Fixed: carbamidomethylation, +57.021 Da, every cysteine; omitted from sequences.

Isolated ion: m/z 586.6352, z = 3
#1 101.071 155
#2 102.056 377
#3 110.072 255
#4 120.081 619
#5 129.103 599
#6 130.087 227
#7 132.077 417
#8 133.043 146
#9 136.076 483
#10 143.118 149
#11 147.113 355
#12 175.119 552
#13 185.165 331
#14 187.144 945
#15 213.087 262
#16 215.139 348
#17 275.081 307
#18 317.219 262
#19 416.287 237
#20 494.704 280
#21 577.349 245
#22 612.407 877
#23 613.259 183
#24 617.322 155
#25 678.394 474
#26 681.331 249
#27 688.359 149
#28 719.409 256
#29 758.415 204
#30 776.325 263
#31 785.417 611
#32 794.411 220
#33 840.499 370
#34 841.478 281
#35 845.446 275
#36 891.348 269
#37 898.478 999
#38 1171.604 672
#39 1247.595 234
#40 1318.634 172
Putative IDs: {"TLEGTEASEGGNPVVGLK": "90%"}
PTMs: none
Molecular formula: C74H124N20O29
Calculated monoisotopic mass: 1756.8843 Da
Error: -0.3 ppm
Share of listed intensity explained: 32%
Cleavages seen: 6 of 17
Measured neutral mass: 1756.884 Da
Stretches of unproven order: T1-L2, E3-E9, G10-N12, P13-V14, G16-L17
Peak labels: [(147.113, "y1"), (317.219, "y3"), (416.287, "y4"), (612.407, "y6"), (840.499, "y9"), (215.139, "b2"), (129.103, "y1-H2O"), (130.087, "y1-NH3"), (187.144, "a2"), (102.056, "E immonium")]

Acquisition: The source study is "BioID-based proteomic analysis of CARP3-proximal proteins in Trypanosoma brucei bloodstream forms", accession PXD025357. The sample derives from Trypanosoma brucei. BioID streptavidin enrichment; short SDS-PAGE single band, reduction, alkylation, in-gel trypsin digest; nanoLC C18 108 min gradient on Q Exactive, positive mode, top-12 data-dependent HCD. Recorded for this sample: material: cells; time: bloodstream form. The digest was prepared with trypsin. Spectra were acquired on Q Exactive. Where isotope peaks gave a fragment's charge, it was converted to its singly charged m/z.